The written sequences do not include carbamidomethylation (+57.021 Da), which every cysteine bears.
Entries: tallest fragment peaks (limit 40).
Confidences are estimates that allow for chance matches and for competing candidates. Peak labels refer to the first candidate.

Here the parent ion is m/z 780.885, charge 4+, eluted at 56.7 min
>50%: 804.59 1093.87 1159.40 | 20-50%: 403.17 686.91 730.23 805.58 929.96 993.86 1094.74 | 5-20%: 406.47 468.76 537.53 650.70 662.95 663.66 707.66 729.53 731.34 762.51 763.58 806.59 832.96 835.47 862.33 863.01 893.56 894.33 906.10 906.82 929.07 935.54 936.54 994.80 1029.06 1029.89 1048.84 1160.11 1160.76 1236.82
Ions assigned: [(406.47, "y3"), (537.53, "y4"), (650.70, "y5"), (707.66, "y6"), (804.59, "y7"), (403.17, "y7++"), (935.54, "y8"), (893.56, "b16++"), (929.07, "b17++"), (993.86, "b18++"), (662.95, "b18+++"), (1093.87, "b20++"), (1159.40, "b21++"), (862.33, "b24+++"), (906.10, "b25+++"), (1029.06, "b19++ or y18-H2O++"), (805.58, "y7 isotope"), (936.54, "y8 isotope")]
Sequences that fit:
1. VKDIAEADFGRLEIDLAEAEMPGLMACR | fairly confident
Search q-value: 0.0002
Source protein: Adenosylhomocysteinase (CHLRE_03g204250v5, A8IXE0)
Residues: 15-42
Taxon: Chlamydomonas reinhardtii
Order not fixed by the main ion series: V1-L16, A19-E20, A26-R28

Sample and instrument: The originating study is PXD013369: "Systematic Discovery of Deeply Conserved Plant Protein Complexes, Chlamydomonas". This one is from Chlamydomonas reinhardtii. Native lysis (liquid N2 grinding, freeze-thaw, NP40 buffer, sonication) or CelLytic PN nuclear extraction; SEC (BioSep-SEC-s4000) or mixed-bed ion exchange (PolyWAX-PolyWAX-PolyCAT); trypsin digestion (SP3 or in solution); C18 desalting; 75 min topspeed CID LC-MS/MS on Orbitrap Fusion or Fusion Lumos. Experimental condition: run type: fraction series; material: whole cells; fraction: 50. Cleavage enzyme: trypsin. The fragmentation method was CID. MS2 resolution: low (0.5 m/z tolerance).